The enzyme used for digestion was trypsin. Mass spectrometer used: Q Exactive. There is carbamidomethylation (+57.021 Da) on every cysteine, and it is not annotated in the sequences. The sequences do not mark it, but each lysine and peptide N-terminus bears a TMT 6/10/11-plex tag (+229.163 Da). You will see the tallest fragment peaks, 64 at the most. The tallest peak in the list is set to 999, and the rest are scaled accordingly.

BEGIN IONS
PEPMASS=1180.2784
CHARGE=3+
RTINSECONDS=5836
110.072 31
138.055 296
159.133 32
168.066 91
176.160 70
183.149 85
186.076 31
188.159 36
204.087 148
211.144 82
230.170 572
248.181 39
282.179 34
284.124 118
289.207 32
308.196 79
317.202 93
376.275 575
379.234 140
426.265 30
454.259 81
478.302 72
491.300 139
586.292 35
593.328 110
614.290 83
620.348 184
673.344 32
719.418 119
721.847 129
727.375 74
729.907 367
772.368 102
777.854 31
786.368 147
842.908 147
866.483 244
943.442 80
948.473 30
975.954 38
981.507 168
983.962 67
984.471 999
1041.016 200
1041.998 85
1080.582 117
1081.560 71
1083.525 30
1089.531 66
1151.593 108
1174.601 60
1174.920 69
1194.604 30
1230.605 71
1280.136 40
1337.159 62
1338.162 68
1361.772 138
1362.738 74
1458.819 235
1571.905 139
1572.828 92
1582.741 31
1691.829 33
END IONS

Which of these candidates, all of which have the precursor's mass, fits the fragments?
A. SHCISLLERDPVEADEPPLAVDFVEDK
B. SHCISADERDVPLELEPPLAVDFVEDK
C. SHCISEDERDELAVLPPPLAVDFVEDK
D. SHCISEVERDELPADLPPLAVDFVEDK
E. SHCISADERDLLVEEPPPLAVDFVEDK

D, that is, SHCISEVERDELPADLPPLAVDFVEDK.

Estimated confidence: confident
Matched peaks:
110.072 imm(H)
183.149 int(LP-CO)
211.144 int(LP)
230.170 intact tag
282.179 int(LPA)
284.124 int(PAD)
289.207 a1
308.196 int(LPP)
317.202 b1
376.275 y1
379.234 int(PPLA)
426.265 a2
454.259 b2
478.302 int(PPLAV)
491.300 y2
586.292 b8++
593.328 int(PPLAVD)
614.290 b3
620.348 y3
719.418 y4
721.847 b10++
727.375 b4
729.907 y11++
777.854 b11-NH3++
786.368 b11++
842.908 b12++
866.483 y5
943.442 b6
975.954 b15-NH3++
981.507 y6
984.471 b15++
1041.016 b16++
1080.582 y7
1089.531 b17++
1151.593 y8
1174.601 precursor-NH3+++
1194.604 b19++
1337.159 b22++
1361.772 y10
1458.819 y11
1571.905 y12